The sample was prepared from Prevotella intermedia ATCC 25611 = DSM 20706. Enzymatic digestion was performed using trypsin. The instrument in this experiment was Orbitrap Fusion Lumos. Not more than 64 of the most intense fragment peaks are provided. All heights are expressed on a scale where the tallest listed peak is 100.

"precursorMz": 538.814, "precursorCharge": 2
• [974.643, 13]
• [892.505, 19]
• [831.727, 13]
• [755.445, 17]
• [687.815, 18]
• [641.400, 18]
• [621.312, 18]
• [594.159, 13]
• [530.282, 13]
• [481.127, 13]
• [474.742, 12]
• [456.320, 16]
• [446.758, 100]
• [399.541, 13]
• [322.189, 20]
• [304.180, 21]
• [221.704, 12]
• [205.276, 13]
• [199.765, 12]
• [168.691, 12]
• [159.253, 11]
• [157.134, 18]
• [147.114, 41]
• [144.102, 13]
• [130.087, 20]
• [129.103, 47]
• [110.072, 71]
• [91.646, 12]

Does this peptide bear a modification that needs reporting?
Nope.

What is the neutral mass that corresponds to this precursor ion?
1075.613 Da, i.e. (m/z − 1.00728) × 2.

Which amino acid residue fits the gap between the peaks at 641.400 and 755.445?
The gap comes to 114.045. The residue that fits is asparagine (N), residue mass 114.043.

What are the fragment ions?
147.11 y1 +K; 456.32 y4 +PLV; 641.40 y6 +GQ; 755.45 y7 +N; 892.51 y8 +H; 446.76 y8++; 322.19 b3 +AIH; 621.31 b6 +NGQ; 129.10 y1-H2O; 130.09 y1-NH3; 304.18 b3-H2O; 157.13 a2; 110.07 immonium H

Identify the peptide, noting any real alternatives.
{"AIHNGQPLVK": "99%"}

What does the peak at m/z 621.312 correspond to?
Ion b6 is the peak at m/z 621.312: the first 6 residues (AIHNGQ), charge 1+.

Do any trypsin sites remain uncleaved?
No missed sites.